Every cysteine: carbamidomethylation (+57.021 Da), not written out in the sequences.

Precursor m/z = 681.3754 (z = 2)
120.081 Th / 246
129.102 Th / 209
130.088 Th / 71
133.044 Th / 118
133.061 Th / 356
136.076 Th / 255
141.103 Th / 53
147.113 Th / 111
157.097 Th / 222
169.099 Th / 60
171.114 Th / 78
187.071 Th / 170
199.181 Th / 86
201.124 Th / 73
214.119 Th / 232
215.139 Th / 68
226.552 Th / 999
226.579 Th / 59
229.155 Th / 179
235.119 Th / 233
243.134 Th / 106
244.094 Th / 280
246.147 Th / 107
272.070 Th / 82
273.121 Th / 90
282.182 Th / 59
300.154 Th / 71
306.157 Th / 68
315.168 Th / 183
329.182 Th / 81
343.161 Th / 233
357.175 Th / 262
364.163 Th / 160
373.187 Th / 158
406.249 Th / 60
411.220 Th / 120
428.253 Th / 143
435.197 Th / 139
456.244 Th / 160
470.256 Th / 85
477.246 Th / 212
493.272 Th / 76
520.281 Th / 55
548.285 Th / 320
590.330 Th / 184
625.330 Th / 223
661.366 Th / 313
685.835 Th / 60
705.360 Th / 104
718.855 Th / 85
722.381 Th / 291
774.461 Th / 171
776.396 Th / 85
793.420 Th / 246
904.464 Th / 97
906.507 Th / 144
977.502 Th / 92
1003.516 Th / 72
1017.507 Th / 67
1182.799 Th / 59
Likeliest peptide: VGGELIAPHEILN (very strong, 99%)
Modifications: none; Chemical formula: C61H100N16O19; Mass error: +0.9 ppm; Share of listed intensity explained: 48%; Bonds covered: 10 of 12; Source protein: 2-oxoacid:acceptor oxidoreductase subunit alpha (CBS1_05665, A0ABX5QS80); Protein's organism: Fervidobacterium changbaicum
Peak assignments: 129.102 [a2], 133.061 [y1], 157.097 [b2], 214.119 [b3], 244.094 [internal GGE], 246.147 [y2], 282.182 [internal IAP], 300.154 [internal GEL], 306.157 [internal APH], 315.168 [a4], 343.161 [b4], 357.175 [internal GGEL], 364.163 [internal PHE], 428.253 [a5], 435.197 [internal APHE], 456.244 [b5], 470.256 [y4-H2O], 477.246 [internal PHEI], 590.330 [internal PHEIL], 625.330 [y5], 705.360 [y6-NH3], 722.381 [y6], 776.396 [y7-NH3], 793.420 [y7], 906.507 [y8], 1003.516 [b10]

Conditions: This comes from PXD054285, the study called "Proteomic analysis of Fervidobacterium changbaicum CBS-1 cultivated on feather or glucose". Taxonomy: Fervidobacterium changbaicum. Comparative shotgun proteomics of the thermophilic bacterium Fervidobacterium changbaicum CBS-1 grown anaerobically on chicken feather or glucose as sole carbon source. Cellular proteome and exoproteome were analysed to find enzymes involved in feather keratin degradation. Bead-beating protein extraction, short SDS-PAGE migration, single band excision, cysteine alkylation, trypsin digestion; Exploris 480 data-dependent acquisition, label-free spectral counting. Cleavage enzyme: trypsin. These spectra were measured on Orbitrap Exploris 480.